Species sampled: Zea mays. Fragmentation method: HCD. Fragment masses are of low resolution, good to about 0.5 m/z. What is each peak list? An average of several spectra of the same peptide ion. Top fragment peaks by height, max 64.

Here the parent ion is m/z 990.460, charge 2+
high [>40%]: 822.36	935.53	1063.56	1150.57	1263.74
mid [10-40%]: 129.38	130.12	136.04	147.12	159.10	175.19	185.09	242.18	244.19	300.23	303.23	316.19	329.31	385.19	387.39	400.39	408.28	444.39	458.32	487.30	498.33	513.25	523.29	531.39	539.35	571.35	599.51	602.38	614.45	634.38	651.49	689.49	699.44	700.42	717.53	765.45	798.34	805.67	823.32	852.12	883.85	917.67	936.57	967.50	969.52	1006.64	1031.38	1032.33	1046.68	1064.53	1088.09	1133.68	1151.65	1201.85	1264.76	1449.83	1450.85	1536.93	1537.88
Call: SDLQSWLSGALGNQDTC[Carbamidomethyl]K (confidence 99%)
Mods: carbamidomethylation on C17
Chemical formula: C82H130N24O31S
Theoretical neutral mass: 1978.9055 Da
Matched intensity: 64%
Backbone bonds with an ion: 14 of 17
Peak assignments: y1 at 147.12 | y3 at 408.28 | y4 at 523.29 | y5 at 651.49 | y6 at 765.45 | y7 at 822.36 | y8 at 935.53 | y9 at 1006.64 | y10 at 1063.56 | y11 at 1150.57 | y12 at 1263.74 | y13 at 1449.83 | y14 at 1536.93 | b3 at 316.19 | b4 at 444.39 | b5 at 531.39 | b6 at 717.53 | b8 at 917.67 | y5-17 at 634.38 | b2-18 at 185.09 | b5-18 at 513.25 | b6-18 at 699.44 | a2 at 175.19 | a6 at 689.49 | imm(W) at 159.10 | y7 isotope at 823.32 | y8 isotope at 936.57 | y10 isotope at 1064.53 | y11 isotope at 1151.65 | y12 isotope at 1264.76 | y13 isotope at 1450.85 | y14 isotope at 1537.88